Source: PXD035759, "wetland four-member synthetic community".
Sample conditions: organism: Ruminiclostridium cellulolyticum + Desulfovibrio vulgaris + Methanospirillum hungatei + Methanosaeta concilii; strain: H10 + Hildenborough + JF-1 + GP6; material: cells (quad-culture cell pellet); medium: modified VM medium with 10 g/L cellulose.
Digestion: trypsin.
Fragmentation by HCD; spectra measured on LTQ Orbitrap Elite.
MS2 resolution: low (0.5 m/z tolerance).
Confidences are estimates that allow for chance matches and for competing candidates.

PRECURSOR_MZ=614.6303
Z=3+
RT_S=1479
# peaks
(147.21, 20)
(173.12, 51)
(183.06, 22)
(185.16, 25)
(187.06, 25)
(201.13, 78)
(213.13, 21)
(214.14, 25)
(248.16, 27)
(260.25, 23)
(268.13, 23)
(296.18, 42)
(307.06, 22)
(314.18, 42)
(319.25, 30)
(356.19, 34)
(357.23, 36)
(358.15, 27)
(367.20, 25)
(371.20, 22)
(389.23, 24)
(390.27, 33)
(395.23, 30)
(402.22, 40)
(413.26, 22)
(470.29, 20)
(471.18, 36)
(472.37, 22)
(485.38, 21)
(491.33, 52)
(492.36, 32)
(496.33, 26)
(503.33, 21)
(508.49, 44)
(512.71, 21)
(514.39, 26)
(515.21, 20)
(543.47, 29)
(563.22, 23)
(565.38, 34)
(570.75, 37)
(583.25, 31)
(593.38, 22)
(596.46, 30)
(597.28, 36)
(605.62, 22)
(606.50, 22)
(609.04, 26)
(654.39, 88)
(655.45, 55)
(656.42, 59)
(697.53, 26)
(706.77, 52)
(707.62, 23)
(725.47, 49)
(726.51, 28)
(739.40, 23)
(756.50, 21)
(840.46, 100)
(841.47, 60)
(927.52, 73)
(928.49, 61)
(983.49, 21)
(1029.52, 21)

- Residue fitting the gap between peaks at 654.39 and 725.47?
  With a residue mass of 71.04, alanine (A) matches the gap of 71.08.

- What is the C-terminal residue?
  Lysine, i.e. K.

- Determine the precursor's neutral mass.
  Evaluating 3 × (m/z − 1.00728) gives 1840.869 Da.

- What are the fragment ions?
  840.46	y8
654.39	y6
201.13	b2
927.52	y9
841.47	y8 iso1
491.33	y5
173.12	a2
725.47	y7
296.18	b3-H2O
314.18	b3
390.27	y4
319.25	y3
395.23	b4-H2O
726.51	y7 iso1
248.16	y2
496.33	b5-H2O
514.39	b5
413.26	b4
183.06	b2-H2O
147.21	y1

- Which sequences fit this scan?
  EAIVTGENTSDAYTAATK
Assignment confidence: very strong, 99%
Alternative assignments: none close

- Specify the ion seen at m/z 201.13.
  m/z 201.13 is labelled b2, which refers to the first 2 residues (EA), charge 1+.

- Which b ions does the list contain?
  b2, b3, b4 and b5.

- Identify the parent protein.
  Small ribosomal subunit protein bS20 (rpsT, B8I3I4, Ruminiclostridium cellulolyticum), residues 37 to 54.

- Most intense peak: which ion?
  m/z 840.46 is due to y8, that is, the last 8 residues (DAYTAATK), charge 1+.